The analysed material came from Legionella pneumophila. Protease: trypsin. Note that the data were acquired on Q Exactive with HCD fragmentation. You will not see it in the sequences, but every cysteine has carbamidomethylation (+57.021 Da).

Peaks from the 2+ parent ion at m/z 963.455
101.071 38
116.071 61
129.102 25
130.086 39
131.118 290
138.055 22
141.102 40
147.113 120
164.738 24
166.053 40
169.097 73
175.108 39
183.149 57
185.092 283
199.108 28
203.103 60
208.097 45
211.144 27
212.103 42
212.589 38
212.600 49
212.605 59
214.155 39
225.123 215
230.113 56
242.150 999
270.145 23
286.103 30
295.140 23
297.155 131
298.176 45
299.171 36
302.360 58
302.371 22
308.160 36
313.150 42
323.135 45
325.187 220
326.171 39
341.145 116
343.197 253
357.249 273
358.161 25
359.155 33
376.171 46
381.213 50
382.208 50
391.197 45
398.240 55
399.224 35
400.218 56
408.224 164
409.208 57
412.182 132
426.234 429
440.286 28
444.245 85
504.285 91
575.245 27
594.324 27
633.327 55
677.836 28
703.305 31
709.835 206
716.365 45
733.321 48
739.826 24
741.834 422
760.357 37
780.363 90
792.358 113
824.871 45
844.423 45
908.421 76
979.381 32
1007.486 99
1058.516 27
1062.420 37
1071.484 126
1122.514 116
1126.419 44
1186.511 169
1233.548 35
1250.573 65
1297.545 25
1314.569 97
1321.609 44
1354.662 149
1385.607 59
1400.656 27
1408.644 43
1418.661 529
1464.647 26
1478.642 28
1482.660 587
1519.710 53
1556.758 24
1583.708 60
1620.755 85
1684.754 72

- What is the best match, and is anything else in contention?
  LQTTPAQDYQM(ox)EM(ox)PIK [99%]

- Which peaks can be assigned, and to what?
  Q immonium = 101.071 | y1-H2O = 129.102 | y1-NH3 = 130.086 | int(PA-CO) = 141.102 | y1 = 147.113 | int(PA) = 169.097 | int(TT-CO) = 175.108 | int(PI-CO) = 183.149 | int(TT-H2O) = 185.092 | int(TP) = 199.108 | int(TT) = 203.103 | int(PI) = 211.144 | int(QT-H2O) = 212.103 | a2 = 214.155 | b2-NH3 = 225.123 | int(QT) = 230.113 | b2 = 242.150 | int(TPA) = 270.145 | int(PAQ) = 297.155 | b3-H2O = 325.187 | b3-NH3 = 326.171 | b3 = 343.197 | y3 = 357.249 | int(PAQD) = 412.182 | b4-H2O = 426.234 | y4-CH4SO = 440.286 | b4 = 444.245 | y4 = 504.285 | int(PAQDY) = 575.245 | b6-H2O = 594.324 | y5 = 633.327 | int(PAQDYQ) = 703.305 | y12-CH4SO²⁺ = 709.835 | y6-CH4SO = 716.365 | y12-NH3²⁺ = 733.321 | y12²⁺ = 741.834 | y13-CH4SO²⁺ = 760.357 | y6 = 780.363 | y13²⁺ = 792.358 | y7-CH4SO = 844.423 | y7 = 908.421 | y8-CH4SO = 1007.486 | y8 = 1071.484 | y9-CH4SO = 1122.514 | y9 = 1186.511 | y10-CH4SO = 1250.573 | y10-NH3 = 1297.545 | y10 = 1314.569 | y11-CH4SO = 1321.609 | y11 = 1385.607 | y12-CH4SO = 1418.661 | y12-H2O = 1464.647 | y12 = 1482.660 | y13-CH4SO = 1519.710 | y13 = 1583.708 | y14-CH4SO = 1620.755 | y14 = 1684.754